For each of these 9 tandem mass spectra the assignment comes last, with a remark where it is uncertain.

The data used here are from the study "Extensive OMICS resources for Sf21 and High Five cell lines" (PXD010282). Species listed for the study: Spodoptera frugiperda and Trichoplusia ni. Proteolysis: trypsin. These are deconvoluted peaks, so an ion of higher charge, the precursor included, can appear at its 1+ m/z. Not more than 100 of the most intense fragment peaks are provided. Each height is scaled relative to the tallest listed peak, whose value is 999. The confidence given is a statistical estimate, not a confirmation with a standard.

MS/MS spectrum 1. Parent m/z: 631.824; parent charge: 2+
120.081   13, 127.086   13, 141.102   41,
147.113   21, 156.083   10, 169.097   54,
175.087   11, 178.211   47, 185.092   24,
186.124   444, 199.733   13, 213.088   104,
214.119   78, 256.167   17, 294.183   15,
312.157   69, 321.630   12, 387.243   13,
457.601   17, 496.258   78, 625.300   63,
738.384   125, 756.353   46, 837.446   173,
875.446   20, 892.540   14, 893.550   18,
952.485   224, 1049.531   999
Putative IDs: {"NVPDVLEW[Oxidation]FK": "probable, 90%"}
Mods: oxidation on W8
Bond coverage: 8 of 9
Annotation:
  120.081 immonium F
  147.113 y1
  185.092 internal PD-CO
  186.124 a2
  213.088 internal PD
  214.119 b2
  294.183 y2
  312.157 internal VPD
  496.258 y3
  625.300 y4
  738.384 y5
  837.446 y6
  952.485 y7
  1049.531 y8

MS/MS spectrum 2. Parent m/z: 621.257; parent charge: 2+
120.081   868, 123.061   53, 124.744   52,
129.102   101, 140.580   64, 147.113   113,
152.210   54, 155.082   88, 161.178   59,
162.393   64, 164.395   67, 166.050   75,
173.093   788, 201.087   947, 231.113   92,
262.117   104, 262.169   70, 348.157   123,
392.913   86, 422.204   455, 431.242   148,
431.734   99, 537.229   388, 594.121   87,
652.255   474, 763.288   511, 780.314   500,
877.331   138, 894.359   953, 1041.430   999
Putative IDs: {"AEFNQDDGW[Dioxidation]K": "favoured, 75%"}
Annotation:
  120.081 immonium F
  129.102 y1-H2O
  147.113 y1
  173.093 a2
  201.087 b2
  262.117 internal FN
  348.157 b3
  422.204 y3
  537.229 y4
  652.255 y5
  763.288 y6-NH3
  780.314 y6
  877.331 b8
  894.359 y7
  1041.430 y8

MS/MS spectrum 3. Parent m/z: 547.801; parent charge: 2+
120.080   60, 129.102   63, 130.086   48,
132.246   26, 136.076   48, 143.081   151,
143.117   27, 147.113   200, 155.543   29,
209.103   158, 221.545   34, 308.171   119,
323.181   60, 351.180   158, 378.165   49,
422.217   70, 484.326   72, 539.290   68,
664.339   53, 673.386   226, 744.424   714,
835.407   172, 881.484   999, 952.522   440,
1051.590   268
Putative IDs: {"[Carbamyl]-VAHALENGLK": "probable, 85%"}
Mods: carbamylation on the N-terminus
Bond coverage: 7 of 9
Annotation:
  129.102 y1-H2O
  130.086 y1-NH3
  143.081 b1
  147.113 y1
  209.103 internal AH
  323.181 a3
  351.180 b3
  422.217 b4
  539.290 parent-NH3^2
  664.339 b6
  673.386 y6
  744.424 y7
  835.407 b8
  881.484 y8
  952.522 y9

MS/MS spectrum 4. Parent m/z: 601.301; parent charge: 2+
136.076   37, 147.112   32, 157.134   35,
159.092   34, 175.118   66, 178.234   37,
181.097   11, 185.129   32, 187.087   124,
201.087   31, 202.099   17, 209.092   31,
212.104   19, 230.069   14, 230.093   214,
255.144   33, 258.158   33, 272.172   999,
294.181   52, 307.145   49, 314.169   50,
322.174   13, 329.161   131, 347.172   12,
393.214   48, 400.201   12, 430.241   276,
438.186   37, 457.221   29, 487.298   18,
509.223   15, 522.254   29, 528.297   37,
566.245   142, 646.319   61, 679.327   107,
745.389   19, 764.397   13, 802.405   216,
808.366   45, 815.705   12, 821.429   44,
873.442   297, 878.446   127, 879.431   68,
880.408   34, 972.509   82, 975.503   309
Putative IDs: {"[Carbamyl]-WVAGVTDPSAR": "probable, 90%"}
Mods: carbamylation on the N-terminus
Bond coverage: 7 of 10
Annotation:
  159.092 immonium W
  175.118 y1
  202.099 a1
  230.093 b1
  329.161 b2
  400.201 b3
  430.241 y4
  457.221 b4
  646.319 y6
  745.389 y7
  802.405 y8
  873.442 y9
  972.509 y10

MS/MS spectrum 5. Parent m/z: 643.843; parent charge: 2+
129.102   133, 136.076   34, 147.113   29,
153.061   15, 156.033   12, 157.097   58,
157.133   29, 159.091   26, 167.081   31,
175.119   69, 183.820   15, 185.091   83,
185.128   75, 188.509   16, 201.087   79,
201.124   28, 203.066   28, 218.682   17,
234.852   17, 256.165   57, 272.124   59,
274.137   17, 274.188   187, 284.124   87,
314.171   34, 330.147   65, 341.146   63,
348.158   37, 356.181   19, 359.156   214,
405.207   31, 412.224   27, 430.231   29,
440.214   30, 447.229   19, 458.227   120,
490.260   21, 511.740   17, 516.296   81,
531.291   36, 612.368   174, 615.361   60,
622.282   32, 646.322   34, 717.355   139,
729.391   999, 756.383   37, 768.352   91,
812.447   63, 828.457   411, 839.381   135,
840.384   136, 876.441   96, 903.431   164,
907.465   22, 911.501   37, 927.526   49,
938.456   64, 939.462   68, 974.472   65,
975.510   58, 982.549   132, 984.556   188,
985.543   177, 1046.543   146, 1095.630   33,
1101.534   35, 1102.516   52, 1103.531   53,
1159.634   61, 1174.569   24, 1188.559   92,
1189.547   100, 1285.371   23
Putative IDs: {"DSVGVVPSVGDVR selected as M+1": "secure, 99%"}
Mods: none
Bond coverage: 7 of 12
Annotation:
  129.102 internal VG-CO
  157.097 internal VG
  167.081 internal PS-H2O
  175.119 y1
  185.091 internal PS
  203.066 b2
  256.165 internal VGV
  272.124 internal VGD
  274.137 a3
  274.188 y2
  284.124 b3-H2O
  341.146 b4-H2O
  359.156 b4
  430.231 a5
  440.214 b5-H2O
  458.227 b5
  729.391 y7
  828.457 y8
  927.526 y9
  984.556 y10

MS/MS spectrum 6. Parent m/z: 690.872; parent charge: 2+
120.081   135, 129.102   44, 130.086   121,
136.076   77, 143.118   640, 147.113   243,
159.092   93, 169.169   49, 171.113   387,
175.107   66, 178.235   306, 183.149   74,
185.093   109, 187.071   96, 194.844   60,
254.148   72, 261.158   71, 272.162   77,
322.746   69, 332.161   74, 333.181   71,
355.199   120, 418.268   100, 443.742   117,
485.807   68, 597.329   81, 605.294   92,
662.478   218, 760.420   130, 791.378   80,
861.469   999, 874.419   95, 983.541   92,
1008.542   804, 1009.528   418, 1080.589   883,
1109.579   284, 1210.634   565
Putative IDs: {"AVTTFTNN[Deamidated]LSALK": "uncertain, 50%", "AVTTFTN[Deamidated]NLSALK": "uncertain, 45%"}
Annotation, assuming the first:
  120.081 immonium F
  129.102 y1-H2O
  130.086 y1-NH3
  143.118 a2
  147.113 y1
  171.113 b2
  254.148 b3-H2O
  272.162 b3
  355.199 b4-H2O
  418.268 y4
  760.420 y7
  861.469 y8
  1008.542 y9
  1109.579 y10
  1210.634 y11

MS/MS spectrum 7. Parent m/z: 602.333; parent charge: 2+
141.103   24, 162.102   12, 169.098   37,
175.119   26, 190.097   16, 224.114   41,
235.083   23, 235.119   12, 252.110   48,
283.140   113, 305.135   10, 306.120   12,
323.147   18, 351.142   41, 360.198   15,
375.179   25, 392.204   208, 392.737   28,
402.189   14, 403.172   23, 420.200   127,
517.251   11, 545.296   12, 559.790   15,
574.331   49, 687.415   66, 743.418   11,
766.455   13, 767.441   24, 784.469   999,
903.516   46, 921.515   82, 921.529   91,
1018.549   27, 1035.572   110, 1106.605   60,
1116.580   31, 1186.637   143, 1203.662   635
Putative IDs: {"PANHPLLTGQR": "secure, 99%"}
Mods: none
Bond coverage: 9 of 10
Termini: one end was not made by the enzyme
Annotation:
  141.103 a2
  169.098 b2
  175.119 y1
  224.114 internal NH-CO
  235.119 internal HP
  252.110 internal NH
  283.140 b3
  323.147 internal ANH
  360.198 y3
  392.204 a4
  392.737 y7^2
  402.189 b4-H2O
  403.172 b4-NH3
  420.200 b4
  517.251 b5
  545.296 y10-NH3^2
  574.331 y5
  687.415 y6
  743.418 b7
  766.455 y7-H2O
  767.441 y7-NH3
  784.469 y7
  903.516 y8-H2O
  921.529 y8
  1018.549 y9-NH3
  1035.572 y9
  1106.605 y10
  1203.662 parent

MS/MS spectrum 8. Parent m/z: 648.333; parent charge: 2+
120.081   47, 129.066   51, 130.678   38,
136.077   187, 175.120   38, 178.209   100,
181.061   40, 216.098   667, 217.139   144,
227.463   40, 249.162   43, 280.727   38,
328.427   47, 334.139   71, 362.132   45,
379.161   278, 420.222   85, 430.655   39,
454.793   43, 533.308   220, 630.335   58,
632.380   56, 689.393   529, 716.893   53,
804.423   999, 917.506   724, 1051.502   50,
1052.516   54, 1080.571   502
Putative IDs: {"TNYLN[Deamidated]GVISASR": "secure, 99%"}
Mods: deamidation on N5
Bond coverage: 8 of 11
Annotation:
  136.077 immonium Y
  175.120 y1
  216.098 b2
  362.132 b3-NH3
  379.161 b3
  420.222 y4
  533.308 y5
  632.380 y6
  689.393 y7
  804.423 y8
  917.506 y9
  1080.571 y10

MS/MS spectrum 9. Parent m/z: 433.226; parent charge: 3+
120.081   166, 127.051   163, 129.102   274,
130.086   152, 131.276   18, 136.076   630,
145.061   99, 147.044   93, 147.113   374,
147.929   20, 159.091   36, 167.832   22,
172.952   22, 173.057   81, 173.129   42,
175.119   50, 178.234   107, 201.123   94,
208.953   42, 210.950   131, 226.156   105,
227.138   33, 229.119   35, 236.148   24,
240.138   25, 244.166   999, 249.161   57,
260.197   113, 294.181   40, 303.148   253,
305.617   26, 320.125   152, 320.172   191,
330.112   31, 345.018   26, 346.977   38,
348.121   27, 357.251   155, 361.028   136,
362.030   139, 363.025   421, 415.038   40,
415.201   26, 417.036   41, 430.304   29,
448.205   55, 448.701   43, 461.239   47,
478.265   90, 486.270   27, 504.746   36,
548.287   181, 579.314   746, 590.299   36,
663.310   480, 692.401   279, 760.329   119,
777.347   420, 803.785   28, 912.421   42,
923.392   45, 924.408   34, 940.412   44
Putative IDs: {"YRLDDNYIPK selected as M+1": "secure, 99%"}
Mods: none
Bond coverage: 7 of 9
Annotation:
  129.102 y1-H2O
  130.086 y1-NH3
  136.076 immonium Y
  147.113 y1
  201.123 internal LD-CO
  226.156 y2-H2O
  227.138 y2-NH3
  229.119 internal LD
  244.166 y2
  303.148 b2-NH3
  320.172 b2
  357.251 y3
  548.287 b4
  663.310 b5
  760.329 b6-NH3
  777.347 b6
  912.421 a7
  923.392 b7-NH3
  940.412 b7